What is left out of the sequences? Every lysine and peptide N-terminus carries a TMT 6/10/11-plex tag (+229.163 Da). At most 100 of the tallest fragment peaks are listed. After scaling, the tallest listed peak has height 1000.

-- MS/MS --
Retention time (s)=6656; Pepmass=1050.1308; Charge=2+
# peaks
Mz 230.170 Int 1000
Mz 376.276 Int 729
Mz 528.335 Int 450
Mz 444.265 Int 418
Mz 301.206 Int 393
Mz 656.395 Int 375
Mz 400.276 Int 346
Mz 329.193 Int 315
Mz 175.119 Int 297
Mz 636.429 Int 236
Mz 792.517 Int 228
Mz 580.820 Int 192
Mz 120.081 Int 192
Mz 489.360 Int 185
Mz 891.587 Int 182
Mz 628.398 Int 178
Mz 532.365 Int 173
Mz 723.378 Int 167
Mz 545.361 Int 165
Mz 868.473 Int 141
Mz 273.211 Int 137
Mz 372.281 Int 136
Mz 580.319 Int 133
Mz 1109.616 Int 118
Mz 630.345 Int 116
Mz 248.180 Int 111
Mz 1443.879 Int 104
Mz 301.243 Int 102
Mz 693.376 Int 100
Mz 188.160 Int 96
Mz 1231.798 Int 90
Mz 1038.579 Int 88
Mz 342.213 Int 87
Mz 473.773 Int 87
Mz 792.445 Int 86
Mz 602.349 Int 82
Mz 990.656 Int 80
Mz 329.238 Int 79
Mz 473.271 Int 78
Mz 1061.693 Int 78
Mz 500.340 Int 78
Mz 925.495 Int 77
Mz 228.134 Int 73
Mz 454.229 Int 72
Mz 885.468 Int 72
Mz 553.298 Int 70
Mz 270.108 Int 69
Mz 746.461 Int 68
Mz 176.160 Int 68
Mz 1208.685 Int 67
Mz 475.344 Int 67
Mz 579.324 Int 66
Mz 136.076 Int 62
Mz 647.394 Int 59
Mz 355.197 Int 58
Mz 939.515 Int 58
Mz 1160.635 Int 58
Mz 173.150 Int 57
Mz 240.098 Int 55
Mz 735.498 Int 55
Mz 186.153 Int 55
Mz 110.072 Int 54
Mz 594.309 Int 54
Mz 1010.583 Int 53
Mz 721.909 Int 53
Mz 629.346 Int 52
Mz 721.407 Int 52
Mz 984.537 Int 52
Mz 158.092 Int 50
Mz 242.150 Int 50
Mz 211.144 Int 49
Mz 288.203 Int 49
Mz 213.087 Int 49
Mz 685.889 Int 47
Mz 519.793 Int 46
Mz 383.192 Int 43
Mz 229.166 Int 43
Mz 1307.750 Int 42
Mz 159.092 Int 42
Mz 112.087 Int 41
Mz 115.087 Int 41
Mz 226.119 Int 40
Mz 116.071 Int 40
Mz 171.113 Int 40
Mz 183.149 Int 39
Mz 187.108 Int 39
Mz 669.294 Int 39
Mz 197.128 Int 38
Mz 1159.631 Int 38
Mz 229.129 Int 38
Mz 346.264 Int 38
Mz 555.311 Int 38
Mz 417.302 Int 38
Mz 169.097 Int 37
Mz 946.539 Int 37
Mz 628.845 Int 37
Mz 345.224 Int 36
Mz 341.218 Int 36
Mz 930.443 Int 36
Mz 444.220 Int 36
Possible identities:
* AVQQPDGLAVVGVFLK | almost certain, 99%
Modifications: only the fixed ones
Calculated monoisotopic mass: 2098.2556 Da
Precursor error: -4.1 ppm
Bond coverage: 14 of 15
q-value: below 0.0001
Protein: Carbonic anhydrase (CA2, F6YS25)
Protein's organism: Equus caballus
Precursor neutral mass: 2098.247 Da
Identified fragments:
intact tag	230.170
y1	376.276
b3	528.335
b1	301.206
b4	656.395
b2	400.276
y3	636.429
y5	792.517
imm F	120.081
y2	489.360
y6	891.587
a4	628.398
b6	868.473
a1	273.211
a2	372.281
b9	1109.616
y12	1443.879
y10	1231.798
b8	1038.579
y7	990.656
y8	1061.693
a3	500.340
b7	925.495
int. VQ	228.134
int. PDGLA	454.229
int. PDGLAV	553.298
int. PDG	270.108
b10	1208.685
y4	735.498
a8	1010.583
int. GLA	242.150
int. PD	213.087
int. PDGL	383.192
b11	1307.750
int. QP	226.119
int. GL	171.113
int. GLAV	341.218

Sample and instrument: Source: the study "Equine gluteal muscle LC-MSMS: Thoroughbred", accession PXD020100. Organism of origin: Equus caballus. The sample: strain: Thoroughbred; material: gluteus medius muscle; mixed groups: 5 RER-susceptible and 5 control horses in one TMT11 multiplex. Peptides were generated by digestion with trypsin. The mass spectrometer used for acquisition was Q Exactive HF.